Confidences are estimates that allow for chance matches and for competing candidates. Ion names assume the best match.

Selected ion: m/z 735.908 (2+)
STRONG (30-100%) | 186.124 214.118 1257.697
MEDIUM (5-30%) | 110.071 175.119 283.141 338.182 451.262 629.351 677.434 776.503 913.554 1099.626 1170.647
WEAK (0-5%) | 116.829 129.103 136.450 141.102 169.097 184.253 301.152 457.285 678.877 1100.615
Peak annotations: y(1) +R (175.119) | y(2) +Y (338.182) | y(3) +L (451.262) | y(5) +LL (677.434) | y(6) +V (776.503) | y(7) +H (913.554) | y(7)++ (457.285) | y(9) +GE (1099.626) | y(11) +SA (1257.697) | y(11)++ (629.351) | y(12)++ +V (678.877) | b(2) +NV (214.118) | b(3) +S (301.152) | b(3)-H2O (283.141) | a(2) (186.124) | H immonium (110.071)
Hits:
1) NVSAGEHVLLLYR (0.99)
PTMs: none
Formula: C66H107N19O19
Bond coverage: 10 of 12
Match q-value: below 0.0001
Protein: Uncharacterized protein (NVIE_012360, A0A060HFU1)
Precursor neutral mass: 1469.801 Da

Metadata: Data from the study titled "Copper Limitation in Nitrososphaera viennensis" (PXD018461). The sample is from Nitrososphaera viennensis EN76. Sample conditions: strain: EN76; material: cells; treatment: copper limitation (TETA chelator); time: 13 days; extract: TRIzol protein extract. Peptides were generated by digestion with trypsin. Data were collected on Q Exactive Plus. The peak lists were processed by MaxQuant, which moves fragments of known charge to their 1+ m/z.